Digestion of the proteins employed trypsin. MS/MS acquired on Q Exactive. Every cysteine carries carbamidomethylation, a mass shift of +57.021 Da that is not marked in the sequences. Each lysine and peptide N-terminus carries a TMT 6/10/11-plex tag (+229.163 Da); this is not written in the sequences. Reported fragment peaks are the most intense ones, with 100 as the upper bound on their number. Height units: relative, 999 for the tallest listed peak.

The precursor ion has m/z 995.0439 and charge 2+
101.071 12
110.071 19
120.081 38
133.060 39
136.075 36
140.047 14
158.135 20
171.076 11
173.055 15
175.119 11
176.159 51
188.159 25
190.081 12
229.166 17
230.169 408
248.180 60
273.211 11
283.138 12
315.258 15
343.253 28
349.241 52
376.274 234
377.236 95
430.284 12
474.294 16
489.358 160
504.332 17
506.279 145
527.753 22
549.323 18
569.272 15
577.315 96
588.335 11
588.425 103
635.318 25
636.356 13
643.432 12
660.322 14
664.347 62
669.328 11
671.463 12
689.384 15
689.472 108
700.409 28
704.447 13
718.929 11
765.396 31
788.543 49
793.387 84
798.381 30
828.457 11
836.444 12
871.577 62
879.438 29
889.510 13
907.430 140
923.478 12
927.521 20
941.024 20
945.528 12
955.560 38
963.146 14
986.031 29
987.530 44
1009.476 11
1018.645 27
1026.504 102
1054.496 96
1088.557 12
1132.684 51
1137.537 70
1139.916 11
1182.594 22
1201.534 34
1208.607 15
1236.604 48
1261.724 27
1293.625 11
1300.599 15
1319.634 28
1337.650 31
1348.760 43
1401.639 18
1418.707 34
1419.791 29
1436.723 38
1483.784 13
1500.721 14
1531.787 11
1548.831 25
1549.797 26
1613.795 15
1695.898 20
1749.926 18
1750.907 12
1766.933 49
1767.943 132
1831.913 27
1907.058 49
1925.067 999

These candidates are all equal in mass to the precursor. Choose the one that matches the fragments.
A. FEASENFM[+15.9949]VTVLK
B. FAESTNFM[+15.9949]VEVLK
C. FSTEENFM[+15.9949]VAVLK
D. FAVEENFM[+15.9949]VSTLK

Answer: A
Matches among the b and y ions: 18 for A, 12 for B, 7 for C and 5 for D.

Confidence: 99%
Assignments:
| m/z | ion |
|---|---|
| 230.17 | whole tag |
| 376.27 | y1 |
| 489.36 | y2 |
| 506.28 | b2 |
| 907.43 | b6 |
| 689.47 | y4 |
| 588.43 | y3 |
| 1026.50 | a7 |
| 577.32 | b3 |
| 1054.50 | b7 |
| 377.24 | b1 |
| 793.39 | b5 |
| 1137.54 | b8-CH4SO |
| 871.58 | y6-CH4SO |
| 664.35 | b4 |
| 349.24 | a1 |
| 1132.68 | y8-CH4SO |
| 788.54 | y5 |
| 1236.60 | b9-CH4SO |
| 1348.76 | y10-CH4SO |
| 1436.72 | b11-CH4SO |
| 120.08 | immonium F |
| 1201.53 | b8 |
| 765.40 | a5 |
| 1337.65 | b10-CH4SO |
| 986.03 | precursor-H2O++ |
| 1419.79 | y11-CH4SO |
| 879.44 | a6 |
| 1261.72 | y9-CH4SO |
| 1018.65 | y7-CH4SO |
| 1549.80 | b12-CH4SO |
| 1548.83 | y12-CH4SO |
| 549.32 | a3 |
| 1401.64 | b10 |
| 1300.60 | b9 |
| 1613.80 | b12 |
| 1500.72 | b11 |
| 636.36 | a4 |
| 1483.78 | y11 |
| 671.46 | y4-H2O |